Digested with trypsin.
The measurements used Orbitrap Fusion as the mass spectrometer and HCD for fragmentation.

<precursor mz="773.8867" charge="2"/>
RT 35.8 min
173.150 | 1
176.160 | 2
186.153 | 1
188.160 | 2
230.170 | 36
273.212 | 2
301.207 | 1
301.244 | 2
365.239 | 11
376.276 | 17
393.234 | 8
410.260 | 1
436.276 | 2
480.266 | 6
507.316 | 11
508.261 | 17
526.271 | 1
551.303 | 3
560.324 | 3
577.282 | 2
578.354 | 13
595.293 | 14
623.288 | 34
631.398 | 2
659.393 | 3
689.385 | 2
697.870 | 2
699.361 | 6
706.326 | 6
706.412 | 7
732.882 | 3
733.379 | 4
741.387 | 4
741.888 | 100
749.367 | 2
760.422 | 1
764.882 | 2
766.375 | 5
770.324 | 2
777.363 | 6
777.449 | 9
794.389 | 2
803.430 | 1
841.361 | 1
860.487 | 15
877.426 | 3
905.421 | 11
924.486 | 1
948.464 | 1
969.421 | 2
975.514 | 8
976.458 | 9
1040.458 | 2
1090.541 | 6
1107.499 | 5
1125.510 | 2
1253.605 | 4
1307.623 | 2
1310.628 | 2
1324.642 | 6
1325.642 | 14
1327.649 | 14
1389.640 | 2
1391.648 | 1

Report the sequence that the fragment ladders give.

The precursor at m/z 773.8867 with charge 2+ has a neutral mass of 1545.759 Da.

y series, C-terminal residue first, counted from water plus a proton (19.018):
y1 376.276: +357.258 = K(+229.16)
y2 507.316: +131.040 = M
y3 578.354: +71.038 = A
y4 706.412: +128.058 = Q
y5 777.449: +71.037 = A
y6 924.486: +147.037 = M(+15.99)
Difference between MH+ and the last y ion: 622.28 = residues left unassigned

b ions: N-terminus first, starting mass one proton (1.007):
b1 393.234: +392.227 = Y with the terminal +229.16
b2 508.261: +115.027 = D
b3 623.288: +115.027 = D
b4 770.324: +147.036 = M(+15.99)
b5 841.361: +71.037 = A
b6 969.421: +128.060 = Q
b7 1040.458: +71.037 = A
What is left from the last b ion to MH+ less water: 488.30 = a gap, perhaps K(+229.16) + M

The peptide comes out as [TMT6plex]-YDDM[Oxidation]AQAMK[TMT6plex], calculated mass 1545.757 Da.

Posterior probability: 0.99
Fragment annotation:
376.276,y1
507.316,y2
578.354,y3
706.412,y4
777.449,y5
924.486,y6
393.234,b1
508.261,b2
623.288,b3
770.324,b4
841.361,b5
969.421,b6
1040.458,b7
689.385,y4-NH3
760.422,y5-NH3
860.487,y6-CH4SO
975.514,y7-CH4SO
1090.541,y8-CH4SO
706.326,b4-CH4SO
777.363,b5-CH4SO
905.421,b6-CH4SO
976.458,b7-CH4SO
1107.499,b8-CH4SO
365.239,a1
480.266,a2
595.293,a3
741.888,prec-CH4SO++
764.882,prec-H2O++
230.170,cleaved tag